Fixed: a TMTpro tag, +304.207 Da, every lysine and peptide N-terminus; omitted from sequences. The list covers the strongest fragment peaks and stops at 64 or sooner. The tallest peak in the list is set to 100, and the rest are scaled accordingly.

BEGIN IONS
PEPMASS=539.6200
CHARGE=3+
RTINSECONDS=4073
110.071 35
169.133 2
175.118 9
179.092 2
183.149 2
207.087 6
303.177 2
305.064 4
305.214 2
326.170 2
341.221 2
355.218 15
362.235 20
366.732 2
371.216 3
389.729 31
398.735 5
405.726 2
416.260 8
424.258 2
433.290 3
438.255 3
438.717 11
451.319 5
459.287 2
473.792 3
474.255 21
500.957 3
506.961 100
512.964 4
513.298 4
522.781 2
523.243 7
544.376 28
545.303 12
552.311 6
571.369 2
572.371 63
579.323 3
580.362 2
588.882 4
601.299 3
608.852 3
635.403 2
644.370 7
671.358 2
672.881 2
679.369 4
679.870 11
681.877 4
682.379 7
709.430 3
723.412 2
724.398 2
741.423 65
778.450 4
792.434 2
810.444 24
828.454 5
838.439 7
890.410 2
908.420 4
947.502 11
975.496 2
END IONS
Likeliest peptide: GPIHS(+79.97)PVELQR 99%
PTMs: phosphorylation on S5; Formula: C62[13C]7H115N18[15N]2O22P; Theoretical neutral mass: 1615.8408 Da; Error: -1.6 ppm; Bond coverage: 10 of 10; Measured neutral mass: 1615.838 Da
Ions assigned: 506.961 (precursor-H3PO4^3), 741.423 (y6), 572.371 (b3), 110.071 (immonium H), 389.729 (b5-H3PO4^2), 544.376 (a3), 810.444 (y7-H3PO4), 474.255 (y8-H3PO4^2), 362.235 (b1), 355.218 (b4^2), 545.303 (y4), 438.717 (b5^2), 947.502 (y8-H3PO4), 175.118 (y1), 416.260 (y3), 523.243 (y8^2), 644.370 (y5), 552.311 (b8-H3PO4^2), 908.420 (y7), 778.450 (b5-H3PO4), 305.064 (internal-HS(+79.97)), 371.216 (y6^2), 709.430 (b4), 608.852 (b9-H3PO4^2), 438.255 (b6-H3PO4^2), 601.299 (b8^2), 579.323 (y10-H3PO4^2), 459.287 (b2), 724.398 (y6-NH3), 890.410 (y7-H2O), 672.881 (b10-H3PO4^2), 305.214 (cleaved tag), 303.177 (y2), 326.170 (internal-PVE), 405.726 (y7-H3PO4^2), 723.412 (y6-H2O)

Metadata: Phosphoproteomics runs (pSer/pThr/pTyr) of TMT-labelled multiplexed samples, acquired in several TMT batches, each fractionated before LC-MS. TMT-labelled peptides enriched for phosphopeptides (pS/pT/pY), fractionated, analysed by LC-MS with a 180 min gradient. Digest: trypsin. Acquired with HCD fragmentation.